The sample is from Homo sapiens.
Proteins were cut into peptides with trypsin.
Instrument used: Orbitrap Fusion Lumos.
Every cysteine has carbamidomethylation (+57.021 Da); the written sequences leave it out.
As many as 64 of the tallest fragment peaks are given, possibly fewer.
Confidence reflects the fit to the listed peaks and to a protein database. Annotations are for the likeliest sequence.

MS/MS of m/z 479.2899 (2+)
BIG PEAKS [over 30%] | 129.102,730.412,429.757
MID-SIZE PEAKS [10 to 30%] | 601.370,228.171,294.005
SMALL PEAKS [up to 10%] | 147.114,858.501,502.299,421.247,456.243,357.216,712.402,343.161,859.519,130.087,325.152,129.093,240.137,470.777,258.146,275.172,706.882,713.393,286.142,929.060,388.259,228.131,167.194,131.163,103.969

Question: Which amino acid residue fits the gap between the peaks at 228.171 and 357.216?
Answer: The peaks are 129.045 apart, matching glutamate (E) with residue mass 129.043.

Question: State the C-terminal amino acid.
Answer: K = lysine.

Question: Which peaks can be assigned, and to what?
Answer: 147.114 [y1], 275.172 [y2], 388.259 [y3], 502.299 [y4], 601.370 [y5], 730.412 [y6], 858.501 [y7], 429.757 [y7 2+], 228.171 [b2], 357.216 [b3], 129.102 [y1-H2O], 130.087 [y1-NH3], 258.146 [y2-NH3], 712.402 [y6-H2O], 713.393 [y6-NH3], 421.247 [y7-NH3 2+], 470.777 [p-NH3 2+], 325.152 [internal EVN-H2O], 343.161 [internal EVN]

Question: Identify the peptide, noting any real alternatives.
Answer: VKEVNLQK, probability 99%

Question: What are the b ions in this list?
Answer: b2 and b3.

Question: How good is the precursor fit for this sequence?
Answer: Theoretical m/z = 479.2900, thus error = -0.2 ppm.

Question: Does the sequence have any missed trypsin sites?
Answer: 1 (after K2).

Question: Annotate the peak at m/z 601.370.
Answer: m/z 601.370 represents y5, namely the last 5 residues (VNLQK), charge 1+.